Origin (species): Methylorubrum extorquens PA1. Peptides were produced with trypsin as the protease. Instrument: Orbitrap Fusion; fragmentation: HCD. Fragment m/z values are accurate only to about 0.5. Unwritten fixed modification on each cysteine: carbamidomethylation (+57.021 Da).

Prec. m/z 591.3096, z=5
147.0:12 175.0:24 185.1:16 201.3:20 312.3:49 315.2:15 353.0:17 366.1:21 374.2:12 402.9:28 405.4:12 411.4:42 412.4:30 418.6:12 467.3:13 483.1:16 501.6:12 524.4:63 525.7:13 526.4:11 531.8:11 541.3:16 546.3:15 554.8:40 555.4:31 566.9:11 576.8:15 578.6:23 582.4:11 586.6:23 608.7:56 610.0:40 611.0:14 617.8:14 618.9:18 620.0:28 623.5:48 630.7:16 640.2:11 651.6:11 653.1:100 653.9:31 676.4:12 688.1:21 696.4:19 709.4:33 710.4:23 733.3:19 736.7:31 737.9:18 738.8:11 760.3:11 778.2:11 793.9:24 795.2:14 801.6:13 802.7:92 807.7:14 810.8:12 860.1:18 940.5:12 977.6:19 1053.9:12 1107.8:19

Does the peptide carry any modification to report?
No, none to report.

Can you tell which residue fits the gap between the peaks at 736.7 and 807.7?
The residue mass of alanine (A) is 71.0, which matches the gap of 71.0.

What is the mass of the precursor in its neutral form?
First m/z − 1.00728, then × 5: 2951.512 Da.

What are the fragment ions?
312.3 → y2 +HR
411.4 → y3 +V
524.4 → y4 +L
623.5 → y5 +V
736.7 → y6 +L
807.7 → y7 +A
1107.8 → y11
733.3 → y14^2 +DLE
977.6 → b9
653.1 → b13^2
709.4 → b14^2 +L
802.7 → b16^2 +AD
810.8 → b25^3
201.3 → a2

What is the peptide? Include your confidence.
- IDHPDAEKAGAQALADLEGGADALVLVHR | 99%

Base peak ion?
m/z 653.1 is identified as b13^2, representing the first 13 residues (IDHPDAEKAGAQA), charge 2+.

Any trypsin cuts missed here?
The number of missed sites is 1: after K8.